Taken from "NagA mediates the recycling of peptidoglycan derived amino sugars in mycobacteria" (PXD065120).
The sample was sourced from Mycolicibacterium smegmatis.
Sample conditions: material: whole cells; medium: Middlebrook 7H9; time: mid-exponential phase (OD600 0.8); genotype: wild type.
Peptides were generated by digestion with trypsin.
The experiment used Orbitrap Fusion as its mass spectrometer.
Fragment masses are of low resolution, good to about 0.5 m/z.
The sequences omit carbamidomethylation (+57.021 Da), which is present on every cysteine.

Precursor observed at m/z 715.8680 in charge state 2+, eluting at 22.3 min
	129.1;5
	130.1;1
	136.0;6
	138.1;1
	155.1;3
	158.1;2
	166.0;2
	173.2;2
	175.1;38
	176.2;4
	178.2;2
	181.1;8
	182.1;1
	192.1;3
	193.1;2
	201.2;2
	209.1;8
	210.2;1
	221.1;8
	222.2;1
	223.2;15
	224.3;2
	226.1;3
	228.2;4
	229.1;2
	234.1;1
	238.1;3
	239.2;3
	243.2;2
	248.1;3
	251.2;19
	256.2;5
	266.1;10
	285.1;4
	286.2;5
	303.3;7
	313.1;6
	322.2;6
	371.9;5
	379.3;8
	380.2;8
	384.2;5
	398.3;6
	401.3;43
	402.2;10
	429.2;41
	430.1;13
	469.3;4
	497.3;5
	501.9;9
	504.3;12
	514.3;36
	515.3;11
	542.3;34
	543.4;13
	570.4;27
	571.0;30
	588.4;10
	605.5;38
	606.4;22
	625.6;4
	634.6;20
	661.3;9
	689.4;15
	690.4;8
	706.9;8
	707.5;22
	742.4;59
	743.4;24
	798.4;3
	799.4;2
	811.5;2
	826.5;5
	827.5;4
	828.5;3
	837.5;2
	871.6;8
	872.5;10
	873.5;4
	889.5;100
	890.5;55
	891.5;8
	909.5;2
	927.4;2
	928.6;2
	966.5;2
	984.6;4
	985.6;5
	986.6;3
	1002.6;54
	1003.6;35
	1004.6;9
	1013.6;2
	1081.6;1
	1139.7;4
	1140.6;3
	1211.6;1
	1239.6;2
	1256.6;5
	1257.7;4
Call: YGAHLFHTSNKR (99%)
Mods: none; Calculated mass: 1429.7215 Da; Error: -0.0 ppm; Cleavages seen: 10 of 11; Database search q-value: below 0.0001; Protein: UDP-galactopyranose mutase (glf, I7GAR6); Residues: 71-82; Order taken from the database: S9-N10
Annotation: y7 889.5; y6 742.4; y7 iso1 890.5; y8 1002.6; a4 401.3; b4 429.2; y1 175.1; y5 605.5; a5 514.3; y8 iso1 1003.6; b5 542.3; y9^2+ 570.4; y6 iso1 743.4; y11^2+ 634.6; b6 689.4; b5 iso1 543.4; b4 iso1 430.1; y4 504.3; y5-NH3 588.4; y7-NH3 872.5; a6 661.3; y8^2+ 501.9; b2 221.1; p-H2O^2+ 706.9; b6 iso1 690.4; y7-H2O 871.6; y2 303.3; b7 826.5; y2-NH3 286.2; y8-NH3 985.6; b11 1256.6; y6^2+ 371.9; y9 1139.7; y8-H2O 984.6; y7-NH3 iso1 873.5; b11 iso1 1257.7; y9 iso1 1140.6; y1-NH3 158.1; b11-NH3 1239.6; b8-H2O 909.5